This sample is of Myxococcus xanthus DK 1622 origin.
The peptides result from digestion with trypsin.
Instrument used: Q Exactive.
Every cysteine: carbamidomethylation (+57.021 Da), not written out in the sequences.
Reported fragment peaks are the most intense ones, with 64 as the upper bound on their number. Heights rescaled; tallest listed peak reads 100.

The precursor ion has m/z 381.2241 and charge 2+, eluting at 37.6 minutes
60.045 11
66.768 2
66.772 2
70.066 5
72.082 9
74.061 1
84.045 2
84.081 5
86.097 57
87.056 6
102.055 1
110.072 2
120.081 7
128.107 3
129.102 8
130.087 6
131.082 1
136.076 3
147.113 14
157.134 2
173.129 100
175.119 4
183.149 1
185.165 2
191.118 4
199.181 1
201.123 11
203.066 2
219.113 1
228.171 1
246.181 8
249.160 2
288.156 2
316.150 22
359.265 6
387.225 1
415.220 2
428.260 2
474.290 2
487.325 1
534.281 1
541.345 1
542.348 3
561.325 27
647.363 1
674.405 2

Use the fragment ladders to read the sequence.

Precursor m/z = 381.2241, charge = 2+, neutral mass = 760.434 Da.

y ladder from the C-terminus, baseline water + proton = 19.018:
y1 147.113: +128.095 = K
y2 246.181: +99.068 = V
y3 359.265: +113.084 = L/I
y4 474.290: +115.025 = D
y5 561.325: +87.035 = S
y6 674.405: +113.080 = L/I
MH+ exceeds the last y ion by 87.04, corresponding to S

With a proton (1.007) as the starting point, the b ladder from the N-terminus reads:
b2 201.123: +200.116 = a gap, perhaps L/I + S, or T + V
b3 288.156: +87.033 = S

The matched peptide reads SLSDLVK and has a calculated mass of 760.433 Da. These steps cannot tell L from I.

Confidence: 99%
Annotation: 173.129 a(2), 86.097 immonium L/I, 561.325 y(5), 316.150 LSD internal, 147.113 y(1), 60.045 a(1), 201.123 b(2), 72.082 immonium V, 246.181 y(2), 129.102 y(1)-H2O, 130.087 y(1)-NH3, 359.265 y(3), 84.081 immonium K-NH3, 288.156 b(3), 415.220 SDLV internal, 203.066 SD internal, 474.290 y(4), 674.405 y(6), 228.171 y(2)-H2O